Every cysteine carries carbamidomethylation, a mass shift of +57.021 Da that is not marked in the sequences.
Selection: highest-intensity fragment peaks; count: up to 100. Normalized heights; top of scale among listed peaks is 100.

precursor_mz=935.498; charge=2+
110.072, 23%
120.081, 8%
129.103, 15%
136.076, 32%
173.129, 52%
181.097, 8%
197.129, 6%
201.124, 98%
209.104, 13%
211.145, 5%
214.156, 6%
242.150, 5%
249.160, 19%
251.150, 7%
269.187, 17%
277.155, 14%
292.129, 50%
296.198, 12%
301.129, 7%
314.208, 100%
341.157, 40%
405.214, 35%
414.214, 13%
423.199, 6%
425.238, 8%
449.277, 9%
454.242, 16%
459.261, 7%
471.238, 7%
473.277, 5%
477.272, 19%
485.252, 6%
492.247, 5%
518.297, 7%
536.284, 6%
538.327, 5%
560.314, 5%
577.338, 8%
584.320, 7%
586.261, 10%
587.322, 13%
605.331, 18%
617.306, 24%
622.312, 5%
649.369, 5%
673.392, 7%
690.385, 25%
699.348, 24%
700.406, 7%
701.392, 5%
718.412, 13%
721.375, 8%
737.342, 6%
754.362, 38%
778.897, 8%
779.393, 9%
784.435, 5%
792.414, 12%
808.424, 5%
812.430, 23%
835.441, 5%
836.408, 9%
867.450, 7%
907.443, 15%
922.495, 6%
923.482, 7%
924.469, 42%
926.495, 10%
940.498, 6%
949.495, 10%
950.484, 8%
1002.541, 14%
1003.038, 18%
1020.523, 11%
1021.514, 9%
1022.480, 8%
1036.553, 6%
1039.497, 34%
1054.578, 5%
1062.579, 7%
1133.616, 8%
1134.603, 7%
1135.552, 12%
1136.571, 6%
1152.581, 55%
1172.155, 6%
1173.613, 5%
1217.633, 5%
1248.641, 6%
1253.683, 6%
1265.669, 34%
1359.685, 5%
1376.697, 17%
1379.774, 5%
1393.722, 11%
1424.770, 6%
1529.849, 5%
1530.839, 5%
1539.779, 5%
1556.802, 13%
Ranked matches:
* SLLYQILDGIHYLHAN	99%
Share of listed intensity explained: 71%; Measured neutral mass: 1868.981 Da
Annotated peaks: 341.157 [y3], 454.242 [y4], 617.306 [y5], 754.362 [y6], 867.450 [y7], 924.469 [y8], 1039.497 [y9], 1152.581 [y10], 1265.669 [y11], 1393.722 [y12], 778.897 [y13++], 835.441 [y14++], 201.124 [b2], 314.208 [b3], 477.272 [b4], 605.331 [b5], 718.412 [b6], 1253.683 [b11], 1529.849 [b13], 737.342 [y6-NH3], 907.443 [y8-NH3], 1022.480 [y9-NH3], 1135.552 [y10-NH3], 1248.641 [y11-NH3], 1376.697 [y12-NH3], 296.198 [b3-H2O], 459.261 [b4-H2O], 587.322 [b5-H2O], 700.406 [b6-H2O], 701.392 [b6-NH3], 173.129 [a2], 449.277 [a4], 577.338 [a5], 926.495 [precursor-H2O++], 209.104 [int HA], 214.156 [int QI-CO], 242.150 [int QI], 249.160 [int LY-CO], 251.150 [int IH], 277.155 [int LY], 292.129 [int YQ], 301.129 [int HY], 405.214 [int LYQ], 414.214 [int IHY], 423.199 [int DGIH], 471.238 [int GIHY], 485.252 [int YLHA], 518.297 [int LLYQ], 110.072 [H immonium], 136.076 [Y immonium], 779.393 [y13++ M+1]

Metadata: This sample is of Homo sapiens origin. The technique used to fragment the peptides was HCD.